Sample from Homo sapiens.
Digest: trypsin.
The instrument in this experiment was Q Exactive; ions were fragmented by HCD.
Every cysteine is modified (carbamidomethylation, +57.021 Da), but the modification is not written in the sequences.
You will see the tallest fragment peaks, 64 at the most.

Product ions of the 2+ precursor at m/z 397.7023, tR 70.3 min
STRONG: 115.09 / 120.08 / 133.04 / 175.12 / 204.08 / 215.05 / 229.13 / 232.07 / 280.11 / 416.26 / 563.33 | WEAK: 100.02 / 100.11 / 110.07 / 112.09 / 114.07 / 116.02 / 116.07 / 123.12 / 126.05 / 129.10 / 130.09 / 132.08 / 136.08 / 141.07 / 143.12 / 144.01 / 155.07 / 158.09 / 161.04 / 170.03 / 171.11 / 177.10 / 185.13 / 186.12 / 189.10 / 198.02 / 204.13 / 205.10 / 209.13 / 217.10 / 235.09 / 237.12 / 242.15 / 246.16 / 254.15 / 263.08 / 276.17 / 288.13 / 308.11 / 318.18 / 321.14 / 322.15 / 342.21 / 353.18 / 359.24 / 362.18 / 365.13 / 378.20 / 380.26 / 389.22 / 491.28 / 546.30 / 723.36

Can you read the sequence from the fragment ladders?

The 2+ precursor ion, m/z 397.7023, has neutral mass 793.390 Da.

The y ladder begins at 19.018 (water plus a proton) and is read from the C-terminus:
y1 175.12: +156.10 = R
y2 246.16: +71.04 = A
y3 359.24: +113.08 = L/I
y4 416.26: +57.02 = G
y5 563.33: +147.07 = F
y6 723.36: +160.03 = C(+57.02)
What remains between the final y ion and the whole peptide (MH+)? 71.04 = A

The assignment is ACFGLAR, and calculation gives its mass as 793.390 Da. Note that the steps do not separate L from I.

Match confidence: 99%
Peak assignments: 112.09 (immonium R-NH3); 120.08 (immonium F); 133.04 (immonium C(cam)); 143.12 (internal GL-CO); 158.09 (y1-NH3); 171.11 (internal GL); 175.12 (y1); 177.10 (internal FG-CO); 185.13 (internal LA); 204.08 (a2); 205.10 (internal FG); 229.13 (y2-NH3); 232.07 (b2); 242.15 (internal GLA); 246.16 (y2); 280.11 (internal CF-CO); 308.11 (internal CF); 318.18 (internal FGL); 342.21 (y3-NH3); 359.24 (y3); 362.18 (y6++); 365.13 (internal CFG); 389.22 (internal FGLA); 416.26 (y4); 546.30 (y5-NH3); 563.33 (y5); 723.36 (y6)